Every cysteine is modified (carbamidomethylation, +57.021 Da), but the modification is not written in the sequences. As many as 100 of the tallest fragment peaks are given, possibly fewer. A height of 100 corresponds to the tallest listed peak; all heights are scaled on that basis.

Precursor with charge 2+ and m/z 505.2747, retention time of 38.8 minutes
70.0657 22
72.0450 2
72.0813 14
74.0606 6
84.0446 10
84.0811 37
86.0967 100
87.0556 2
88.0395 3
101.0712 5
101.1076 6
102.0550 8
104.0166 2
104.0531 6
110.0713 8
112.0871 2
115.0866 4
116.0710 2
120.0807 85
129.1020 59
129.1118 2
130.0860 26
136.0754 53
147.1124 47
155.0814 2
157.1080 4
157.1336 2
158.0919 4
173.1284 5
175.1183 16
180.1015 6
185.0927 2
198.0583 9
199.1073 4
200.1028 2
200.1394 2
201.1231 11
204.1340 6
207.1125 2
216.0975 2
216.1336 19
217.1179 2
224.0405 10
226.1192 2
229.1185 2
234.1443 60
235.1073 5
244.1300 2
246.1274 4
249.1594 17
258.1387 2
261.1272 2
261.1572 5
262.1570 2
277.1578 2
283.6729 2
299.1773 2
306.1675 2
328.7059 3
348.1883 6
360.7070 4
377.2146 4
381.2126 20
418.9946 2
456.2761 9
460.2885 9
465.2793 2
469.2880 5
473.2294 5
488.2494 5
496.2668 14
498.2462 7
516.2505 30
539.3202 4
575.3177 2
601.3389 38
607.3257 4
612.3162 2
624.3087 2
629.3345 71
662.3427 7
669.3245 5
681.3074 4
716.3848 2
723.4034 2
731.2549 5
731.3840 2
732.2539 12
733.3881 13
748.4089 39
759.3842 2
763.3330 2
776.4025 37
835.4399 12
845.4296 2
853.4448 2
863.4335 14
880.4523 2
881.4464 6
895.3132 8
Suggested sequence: RGASGSIFSK (99%)
Mods: none
Monoisotopic mass: 1008.5352 Da
Precursor error: -0.4 ppm
Backbone bonds with an ion: 5 of 9
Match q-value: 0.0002
Protein match: Serine/threonine-protein kinase MARK2 (Mark2, Q05512)
Protein positions: 625-634
Protein's organism: Mus musculus
Residues whose order the peaks leave open: G2-S6
Fragment ions: 84.0811 = imm. K-NH3, 86.0967 = imm. L/I, 101.1076 = imm. K, 112.0871 = imm. R-NH3, 120.0807 = imm. F, 129.1020 = y1-H2O, 129.1118 = a1, 130.0860 = y1-NH3, 147.1124 = y1, 173.1284 = internal SI-CO, 201.1231 = internal SI, 207.1125 = internal FS-CO, 216.0975 = internal GAS, 216.1336 = y2-H2O, 217.1179 = y2-NH3, 234.1443 = y2, 235.1073 = internal FS, 261.1572 = internal IF, 306.1675 = b7-H2O^2, 348.1883 = internal SIF, 381.2126 = y3, 496.2668 = prec-H2O^2, 516.2505 = b6, 601.3389 = a7, 629.3345 = b7, 748.4089 = a8, 776.4025 = b8, 835.4399 = a9, 845.4296 = b9-H2O, 853.4448 = y9, 863.4335 = b9

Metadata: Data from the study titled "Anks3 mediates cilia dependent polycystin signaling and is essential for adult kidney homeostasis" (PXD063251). Sample: Mus musculus. Sample details: strain: Pkd1 flox/flox; Pax8rtTA; TetOCre; material: primary kidney cell culture; extract: anti-Anks3 immunoprecipitate, 75 kDa gel band. The sample was digested using trypsin. MS instrument: Q Exactive Plus.